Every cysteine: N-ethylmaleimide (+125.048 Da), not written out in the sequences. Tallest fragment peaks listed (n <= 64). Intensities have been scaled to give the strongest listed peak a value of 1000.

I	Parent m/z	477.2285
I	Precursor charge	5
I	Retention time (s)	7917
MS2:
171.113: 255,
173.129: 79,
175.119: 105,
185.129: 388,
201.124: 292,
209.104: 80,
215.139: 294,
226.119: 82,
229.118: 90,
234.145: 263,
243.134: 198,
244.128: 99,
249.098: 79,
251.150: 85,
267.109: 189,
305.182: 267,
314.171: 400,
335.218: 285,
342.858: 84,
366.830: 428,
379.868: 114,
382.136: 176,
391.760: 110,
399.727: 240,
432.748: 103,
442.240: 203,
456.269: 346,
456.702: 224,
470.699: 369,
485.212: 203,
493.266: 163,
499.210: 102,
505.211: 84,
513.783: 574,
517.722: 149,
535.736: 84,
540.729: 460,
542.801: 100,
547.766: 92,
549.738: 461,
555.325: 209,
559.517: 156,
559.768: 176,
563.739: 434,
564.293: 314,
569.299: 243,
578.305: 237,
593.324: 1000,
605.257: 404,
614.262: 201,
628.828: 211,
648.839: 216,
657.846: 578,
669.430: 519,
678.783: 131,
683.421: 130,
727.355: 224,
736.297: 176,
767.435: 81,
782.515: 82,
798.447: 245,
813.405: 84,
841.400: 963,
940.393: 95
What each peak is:
234.145  y2+
305.182  y3+
442.240  y4+
555.325  y5+
683.421  y6+
798.447  y7+
399.727  y7++
456.269  y8++
513.783  y9++
342.858  y9+++
578.305  y10++
628.828  y11++
267.109  b2+
382.136  b3+
940.393  b7+
470.699  b7++
563.739  b8++
614.262  b9++
678.783  b10++
736.297  b11++
569.299  y10-H2O++
249.098  b2-H2O+
605.257  b9-H2O++
Candidate: HEDDRTWWTEDLDKLHASK
Match confidence: confident, 99%
Monoisotopic mass: 2381.1036 Da | Mass error: +1.0 ppm | Explained intensity: 36% | From protein: Thiolester containing protein IV (TepIV, A0ZWN4) | Residues: 601-619 | Organism: Drosophila melanogaster | Measured neutral mass: 2381.106 Da | Order not shown by the fragments: H1-E2, D4-W7, S18-K19

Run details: Organism(s): Drosophila melanogaster. Digestion: trypsin. Instrument used: Q Exactive Plus. Fragmentation used: HCD.